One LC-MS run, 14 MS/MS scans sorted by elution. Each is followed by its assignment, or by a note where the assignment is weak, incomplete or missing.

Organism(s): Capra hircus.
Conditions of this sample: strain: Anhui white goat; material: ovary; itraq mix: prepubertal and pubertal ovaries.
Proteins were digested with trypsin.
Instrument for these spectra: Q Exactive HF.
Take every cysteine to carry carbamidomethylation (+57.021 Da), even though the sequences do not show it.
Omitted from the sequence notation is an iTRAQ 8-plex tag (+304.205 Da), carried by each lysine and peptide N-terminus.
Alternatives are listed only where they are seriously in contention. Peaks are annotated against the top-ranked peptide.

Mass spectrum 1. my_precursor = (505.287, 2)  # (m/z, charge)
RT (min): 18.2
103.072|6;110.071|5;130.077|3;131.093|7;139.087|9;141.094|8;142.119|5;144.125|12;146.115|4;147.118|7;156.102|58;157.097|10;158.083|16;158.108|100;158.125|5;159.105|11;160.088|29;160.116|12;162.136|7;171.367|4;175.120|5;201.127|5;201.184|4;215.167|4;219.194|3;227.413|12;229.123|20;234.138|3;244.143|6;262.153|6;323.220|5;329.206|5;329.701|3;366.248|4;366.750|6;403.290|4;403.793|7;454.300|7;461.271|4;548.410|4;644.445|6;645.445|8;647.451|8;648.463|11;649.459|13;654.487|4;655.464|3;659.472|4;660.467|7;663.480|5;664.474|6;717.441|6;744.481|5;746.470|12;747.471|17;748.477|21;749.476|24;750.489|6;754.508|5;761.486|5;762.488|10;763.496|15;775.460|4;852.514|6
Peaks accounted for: -
Sequences that fit: no reliable match

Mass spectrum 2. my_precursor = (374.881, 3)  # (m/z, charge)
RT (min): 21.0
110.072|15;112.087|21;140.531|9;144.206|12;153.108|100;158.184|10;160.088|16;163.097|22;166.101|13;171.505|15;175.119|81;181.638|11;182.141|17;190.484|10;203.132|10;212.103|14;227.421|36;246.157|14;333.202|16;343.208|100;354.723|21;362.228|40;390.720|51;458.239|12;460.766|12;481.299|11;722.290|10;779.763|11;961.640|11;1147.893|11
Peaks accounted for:
175.119: y1 +R
246.157: y2 +A
343.208: y3 +P
458.239: y4 +D
362.228: b1 +G
333.202: b3^2+ +FR
390.720: b4^2+ +D
481.299: a2
112.087: imm R-NH3
Sequences that fit:
1. GFRDPAR: fair, 80%
2. none of these: speculative, 20%

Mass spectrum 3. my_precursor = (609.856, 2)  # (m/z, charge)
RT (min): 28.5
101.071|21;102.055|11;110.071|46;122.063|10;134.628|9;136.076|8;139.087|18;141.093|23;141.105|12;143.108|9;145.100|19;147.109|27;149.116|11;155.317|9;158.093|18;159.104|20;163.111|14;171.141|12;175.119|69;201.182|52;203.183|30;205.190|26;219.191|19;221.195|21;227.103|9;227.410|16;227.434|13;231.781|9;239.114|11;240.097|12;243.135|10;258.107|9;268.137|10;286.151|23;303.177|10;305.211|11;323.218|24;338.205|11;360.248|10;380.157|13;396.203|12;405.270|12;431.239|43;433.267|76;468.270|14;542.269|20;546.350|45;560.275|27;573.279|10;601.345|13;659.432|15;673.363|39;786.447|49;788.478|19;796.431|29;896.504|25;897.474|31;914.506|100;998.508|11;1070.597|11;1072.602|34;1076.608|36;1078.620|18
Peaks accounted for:
175.119: y1 +R
303.177: y2 +Q
431.239: y3 +Q
560.275: y4 +E
673.363: y5 +L
786.447: y6 +L
433.267: b1 +Q
546.350: b2 +L
659.432: b3 +L
788.478: b4 +E
158.093: y1-NH3
286.151: y2-NH3
542.269: y4-H2O
405.270: a1
601.345: precursor-NH3^2+
101.071: imm Q
102.055: imm E
305.211: whole tag
Sequences that fit:
1. QLLEQQR: good, 90%

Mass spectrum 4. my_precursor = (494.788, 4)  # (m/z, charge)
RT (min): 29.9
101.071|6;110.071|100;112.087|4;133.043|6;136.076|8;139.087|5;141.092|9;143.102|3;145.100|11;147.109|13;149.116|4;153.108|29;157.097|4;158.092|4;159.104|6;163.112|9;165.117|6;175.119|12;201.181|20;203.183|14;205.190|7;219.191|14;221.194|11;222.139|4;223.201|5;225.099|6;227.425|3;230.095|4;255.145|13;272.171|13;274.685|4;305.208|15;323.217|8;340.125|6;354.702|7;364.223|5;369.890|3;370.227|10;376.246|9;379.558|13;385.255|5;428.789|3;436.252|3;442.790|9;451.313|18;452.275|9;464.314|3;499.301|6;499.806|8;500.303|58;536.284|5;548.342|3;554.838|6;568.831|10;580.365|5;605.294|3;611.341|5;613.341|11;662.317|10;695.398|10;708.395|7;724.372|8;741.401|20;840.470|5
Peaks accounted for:
175.119: y1 +R
272.171: y2 +P
385.255: y3 +L
499.301: y4 +N
613.341: y5 +N
741.401: y6 +Q
840.470: y7 +V
452.275: b1 +F
442.790: b2^2+ +K
500.303: b3^2+ +D
568.831: b4^2+ +H
379.558: b4^3+
158.092: y1-NH3
255.145: y2-NH3
724.372: y6-NH3
101.071: imm Q
110.071: imm H
112.087: imm R-NH3
Sequences that fit:
1. FKDHVQNNLPR: firm, 99%

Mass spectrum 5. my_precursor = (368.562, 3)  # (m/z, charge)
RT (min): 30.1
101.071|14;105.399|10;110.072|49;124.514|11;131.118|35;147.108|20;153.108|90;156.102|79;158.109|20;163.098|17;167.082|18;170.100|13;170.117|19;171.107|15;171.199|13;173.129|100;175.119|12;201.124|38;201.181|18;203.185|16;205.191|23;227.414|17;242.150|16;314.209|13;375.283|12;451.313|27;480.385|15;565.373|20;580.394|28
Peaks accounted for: -
Sequences that fit: no reliable match

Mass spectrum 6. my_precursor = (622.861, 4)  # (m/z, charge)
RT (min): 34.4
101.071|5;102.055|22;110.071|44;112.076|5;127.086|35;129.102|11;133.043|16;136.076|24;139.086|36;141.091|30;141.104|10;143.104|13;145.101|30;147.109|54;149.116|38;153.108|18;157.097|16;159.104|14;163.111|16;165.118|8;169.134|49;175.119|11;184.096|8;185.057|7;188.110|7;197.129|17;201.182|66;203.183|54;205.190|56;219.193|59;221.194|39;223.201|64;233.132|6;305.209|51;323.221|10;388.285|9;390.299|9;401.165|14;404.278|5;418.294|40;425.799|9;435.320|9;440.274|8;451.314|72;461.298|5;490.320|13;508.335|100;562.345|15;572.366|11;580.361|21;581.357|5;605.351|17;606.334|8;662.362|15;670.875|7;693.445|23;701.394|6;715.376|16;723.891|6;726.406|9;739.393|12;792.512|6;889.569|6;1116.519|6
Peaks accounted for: -
Sequences that fit: no peptide assigned

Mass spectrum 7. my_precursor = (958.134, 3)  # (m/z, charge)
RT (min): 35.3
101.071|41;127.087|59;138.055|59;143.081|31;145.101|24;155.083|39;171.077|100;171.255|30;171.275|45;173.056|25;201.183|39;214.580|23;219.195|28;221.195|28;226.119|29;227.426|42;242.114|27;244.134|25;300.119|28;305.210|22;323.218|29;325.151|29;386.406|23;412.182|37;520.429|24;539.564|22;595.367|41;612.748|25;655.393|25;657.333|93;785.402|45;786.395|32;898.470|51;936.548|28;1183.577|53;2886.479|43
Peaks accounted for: -
Sequences that fit: unidentified

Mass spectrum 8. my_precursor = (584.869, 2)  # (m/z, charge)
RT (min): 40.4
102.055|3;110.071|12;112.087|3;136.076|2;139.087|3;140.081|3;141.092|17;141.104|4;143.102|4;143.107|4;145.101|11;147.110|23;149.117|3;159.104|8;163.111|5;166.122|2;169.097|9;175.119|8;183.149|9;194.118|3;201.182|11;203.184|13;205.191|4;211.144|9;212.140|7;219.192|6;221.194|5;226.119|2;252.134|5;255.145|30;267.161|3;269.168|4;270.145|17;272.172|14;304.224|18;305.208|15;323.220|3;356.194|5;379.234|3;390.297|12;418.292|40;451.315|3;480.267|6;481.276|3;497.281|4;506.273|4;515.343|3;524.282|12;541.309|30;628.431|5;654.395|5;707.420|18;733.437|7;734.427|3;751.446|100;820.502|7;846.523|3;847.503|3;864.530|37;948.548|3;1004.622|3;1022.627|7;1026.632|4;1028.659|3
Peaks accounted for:
175.119: y1 +R
272.172: y2 +P
541.309: y5 +PAT
654.395: y6 +I
751.446: y7 +P
418.292: b1 +L
628.431: b3 +PI
255.145: y2-NH3
356.194: y3-NH3
524.282: y5-NH3
733.437: y7-H2O
734.427: y7-NH3
390.297: a1
141.104: internal PA-CO
169.097: internal PA
183.149: internal PI-CO
211.144: internal PI
252.134: internal PAT-H2O
270.145: internal PAT
379.234: internal PIPA
112.087: imm R-NH3
Sequences that fit:
1. LPIPATPR: fair, 75%
2. none of these: speculative, 25%

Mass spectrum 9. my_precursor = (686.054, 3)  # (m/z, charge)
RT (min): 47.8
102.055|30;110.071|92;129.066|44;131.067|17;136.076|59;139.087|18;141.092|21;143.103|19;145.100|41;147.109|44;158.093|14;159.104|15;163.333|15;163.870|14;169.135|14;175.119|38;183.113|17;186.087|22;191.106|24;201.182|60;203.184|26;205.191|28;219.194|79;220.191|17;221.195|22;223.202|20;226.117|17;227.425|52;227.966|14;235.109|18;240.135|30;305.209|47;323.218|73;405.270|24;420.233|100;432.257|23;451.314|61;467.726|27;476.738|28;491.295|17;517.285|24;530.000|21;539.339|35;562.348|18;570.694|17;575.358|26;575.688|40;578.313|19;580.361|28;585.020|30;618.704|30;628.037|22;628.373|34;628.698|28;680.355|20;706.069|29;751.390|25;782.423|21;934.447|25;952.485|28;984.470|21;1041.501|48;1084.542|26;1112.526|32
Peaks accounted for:
451.314: y1 +K
580.361: y2 +E
420.233: b1 +D
517.285: b2 +P
680.355: b3 +Y
751.390: b4 +A
952.485: b6 +NS
562.348: y2-H2O
934.447: b6-H2O
102.055: imm E
136.076: imm Y
305.209: whole tag
Sequences that fit:
1. DPYANSLGQLIEK: fair, 80%
2. none of these: speculative, 20%

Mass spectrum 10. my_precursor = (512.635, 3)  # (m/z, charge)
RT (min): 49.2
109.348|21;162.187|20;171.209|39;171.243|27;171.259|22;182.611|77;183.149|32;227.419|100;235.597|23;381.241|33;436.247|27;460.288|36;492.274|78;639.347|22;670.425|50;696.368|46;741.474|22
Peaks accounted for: -
Sequences that fit: not identified

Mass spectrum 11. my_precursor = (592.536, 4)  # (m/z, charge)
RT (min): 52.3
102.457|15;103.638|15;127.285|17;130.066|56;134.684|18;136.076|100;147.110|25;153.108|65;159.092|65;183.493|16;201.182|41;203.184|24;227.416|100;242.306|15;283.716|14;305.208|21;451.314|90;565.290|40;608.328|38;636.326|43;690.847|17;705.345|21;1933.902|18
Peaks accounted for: -
Sequences that fit: no confident match

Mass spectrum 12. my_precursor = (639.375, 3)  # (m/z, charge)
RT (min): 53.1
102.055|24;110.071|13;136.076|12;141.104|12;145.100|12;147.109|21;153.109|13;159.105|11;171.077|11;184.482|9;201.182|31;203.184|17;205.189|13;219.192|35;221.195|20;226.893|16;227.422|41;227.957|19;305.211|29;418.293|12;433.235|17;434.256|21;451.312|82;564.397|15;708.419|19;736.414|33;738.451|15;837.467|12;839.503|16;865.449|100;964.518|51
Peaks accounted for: -
Sequences that fit: no reliable match

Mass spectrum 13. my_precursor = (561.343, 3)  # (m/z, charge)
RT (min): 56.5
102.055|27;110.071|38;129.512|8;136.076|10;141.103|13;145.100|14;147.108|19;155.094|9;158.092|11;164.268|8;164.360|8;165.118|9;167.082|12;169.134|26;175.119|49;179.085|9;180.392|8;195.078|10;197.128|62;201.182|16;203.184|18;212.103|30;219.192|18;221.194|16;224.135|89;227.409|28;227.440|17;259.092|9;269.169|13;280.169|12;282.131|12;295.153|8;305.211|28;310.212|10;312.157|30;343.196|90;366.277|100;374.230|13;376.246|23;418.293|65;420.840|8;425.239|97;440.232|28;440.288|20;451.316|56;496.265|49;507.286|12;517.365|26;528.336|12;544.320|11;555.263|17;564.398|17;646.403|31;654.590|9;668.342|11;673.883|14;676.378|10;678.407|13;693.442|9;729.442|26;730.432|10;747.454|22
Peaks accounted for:
451.316: y1 +K
564.398: y2 +L
693.442: y3 +E
418.293: b1 +I
517.365: b2 +V
646.403: b3 +E
747.454: b4 +T
729.442: b4-H2O
102.055: imm E
305.211: whole tag
Sequences that fit:
1. IVETIEELK: good, 95%

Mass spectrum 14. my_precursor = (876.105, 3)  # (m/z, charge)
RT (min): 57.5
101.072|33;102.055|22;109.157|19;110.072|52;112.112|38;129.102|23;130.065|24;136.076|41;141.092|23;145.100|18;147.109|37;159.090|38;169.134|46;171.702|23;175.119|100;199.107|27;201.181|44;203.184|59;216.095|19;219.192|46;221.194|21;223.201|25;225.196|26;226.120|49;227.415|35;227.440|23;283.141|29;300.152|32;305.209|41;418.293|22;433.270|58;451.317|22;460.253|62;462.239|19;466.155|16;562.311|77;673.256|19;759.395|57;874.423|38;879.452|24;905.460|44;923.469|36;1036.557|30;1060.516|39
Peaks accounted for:
175.119: y1 +R
460.253: y4 +LGD
759.395: y7 +ALD
874.423: y8 +D
1060.516: y9 +W
433.270: b1 +Q
562.311: b2 +E
923.469: b5 +PYT
1036.557: b6 +L
905.460: b5-H2O
283.141: internal PQG
300.152: internal DAL
101.072: imm Q
102.055: imm E
136.076: imm Y
159.090: imm W
Sequences that fit:
1. QEPYTLPQGFTWDALDLGDR: good, 90%